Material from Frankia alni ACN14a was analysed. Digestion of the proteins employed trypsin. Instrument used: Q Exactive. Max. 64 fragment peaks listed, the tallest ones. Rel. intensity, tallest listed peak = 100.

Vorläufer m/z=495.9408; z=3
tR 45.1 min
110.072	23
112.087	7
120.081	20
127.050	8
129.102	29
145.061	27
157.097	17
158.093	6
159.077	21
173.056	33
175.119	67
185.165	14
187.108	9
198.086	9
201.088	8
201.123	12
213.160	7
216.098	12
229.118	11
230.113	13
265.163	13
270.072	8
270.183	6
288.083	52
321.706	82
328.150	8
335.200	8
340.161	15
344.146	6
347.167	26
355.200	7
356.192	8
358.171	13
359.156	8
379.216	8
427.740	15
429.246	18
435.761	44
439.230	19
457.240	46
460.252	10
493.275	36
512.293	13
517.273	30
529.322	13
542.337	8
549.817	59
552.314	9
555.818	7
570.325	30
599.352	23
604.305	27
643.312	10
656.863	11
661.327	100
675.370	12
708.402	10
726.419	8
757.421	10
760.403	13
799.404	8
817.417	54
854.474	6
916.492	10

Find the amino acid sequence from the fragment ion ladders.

Since the precursor at m/z 495.9408 has charge 3+, its neutral mass is 1484.801 Da.

y series, read from the C-terminus, starting from water plus a proton (19.018):
y1 175.119: +156.101 = R
y3 347.167: +172.048 = a gap that may be D + G (this step gives no order)
y4 460.252: +113.085 = L/I
y5 517.273: +57.021 = G
y6 604.305: +87.032 = S
y7 661.327: +57.022 = G
y? 817.417: +156.090 = a gap that may be R, or G + V (this step gives no order)
y? 916.492: +99.075 = V
From the final y ion to the whole peptide (MH+): 569.32 = an unassigned stretch

b-ion series, N-terminus onward, starting at 1.007 (a proton):
b2 159.077: +158.070 = a gap that may be A + S, or G + T (this step gives no order)
b3 230.113: +71.036 = A
b? 358.171: +128.058 = a gap that may be Q, or A + G (this step gives no order)
b? 457.240: +99.069 = V
b? 570.325: +113.085 = L/I
b? 726.419: +156.094 = a gap that may be R, or G + V (this step gives no order)

Between the cleavages of b 726.419 and y 817.417, by the precursor mass: 57.02 = G
Between the cleavages of b 726.419 and y 661.327, by the precursor mass: 99.07 = V

Combined: [158.070]A[128.058]VLVGVGSGL[172.048]R. These steps give only the mass of each gap. Any L could be I.

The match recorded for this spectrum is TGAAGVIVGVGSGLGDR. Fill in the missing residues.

The gap of 158.070 is TG, calculated 158.069.
The gap of 128.058 is AG, calculated 128.059.
The gap of 172.048 is GD, calculated 172.048.
Peptide mass: 1484.795 Da (calculated).

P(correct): 99%
Peak assignments:
- 175.119: y1
- 347.167: y3
- 460.252: y4
- 517.273: y5
- 604.305: y6
- 661.327: y7
- 817.417: y9
- 916.492: y10
- 159.077: b2
- 230.113: b3
- 358.171: b5
- 457.240: b6
- 570.325: b7
- 726.419: b9
- 158.093: y1-NH3
- 643.312: y7-H2O
- 799.404: y9-H2O
- 555.818: y12-H2O++
- 340.161: b5-H2O
- 439.230: b6-H2O
- 552.314: b7-H2O
- 708.402: b9-H2O
- 429.246: a6
- 127.050: internal-GS-H2O
- 129.102: internal-GV-CO
- 145.061: internal-GS
- 157.097: internal-GV
- 173.056: internal-GD
- 185.165: internal-VI-CO
- 213.160: internal-VI
- 270.183: internal-GVI
- 112.087: imm. R-NH3